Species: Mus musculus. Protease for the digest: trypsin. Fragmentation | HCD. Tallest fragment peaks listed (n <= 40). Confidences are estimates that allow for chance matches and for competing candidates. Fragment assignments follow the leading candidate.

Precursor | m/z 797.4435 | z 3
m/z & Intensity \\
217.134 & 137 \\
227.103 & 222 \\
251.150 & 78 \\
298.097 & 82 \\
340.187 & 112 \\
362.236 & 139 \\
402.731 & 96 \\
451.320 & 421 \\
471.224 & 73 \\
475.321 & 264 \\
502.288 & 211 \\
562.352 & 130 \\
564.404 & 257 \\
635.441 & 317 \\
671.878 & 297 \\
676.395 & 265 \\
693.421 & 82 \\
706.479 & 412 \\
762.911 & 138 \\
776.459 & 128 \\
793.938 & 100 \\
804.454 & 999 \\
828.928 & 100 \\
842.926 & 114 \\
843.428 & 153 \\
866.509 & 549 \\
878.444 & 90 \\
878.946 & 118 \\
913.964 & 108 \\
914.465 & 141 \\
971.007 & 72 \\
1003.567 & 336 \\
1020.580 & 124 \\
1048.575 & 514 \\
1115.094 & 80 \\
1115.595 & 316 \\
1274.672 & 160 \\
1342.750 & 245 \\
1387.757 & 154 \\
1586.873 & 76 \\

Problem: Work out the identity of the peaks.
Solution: 227.103 -> int(PE); 251.150 -> int(LH); 298.097 -> int(HC[Carbamidomethyl]); 340.187 -> int(PEL); 362.236 -> b1; 451.320 -> y1; 471.224 -> int(PFPE); 475.321 -> b2; 502.288 -> y6 2+; 562.352 -> b3; 564.404 -> y2; 635.441 -> y3; 671.878 -> y9 2+; 676.395 -> b4; 706.479 -> y4; 762.911 -> b11 2+; 776.459 -> a5; 793.938 -> y11 2+; 804.454 -> b5; 842.926 -> b12 2+; 843.428 -> b12 2+ isotope; 866.509 -> y5; 878.444 -> b13 2+; 878.946 -> b13 2+ isotope; 913.964 -> b14 2+; 914.465 -> b14 2+ isotope; 1003.567 -> y6; 1020.580 -> a7; 1048.575 -> b7; 1274.672 -> b9; 1342.750 -> y9; 1387.757 -> b10; 1586.873 -> y11

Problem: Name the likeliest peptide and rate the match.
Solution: [TMTpro]-GISNQPFPELHC[Carbamidomethyl]AALK[TMTpro]
Reliability: 99%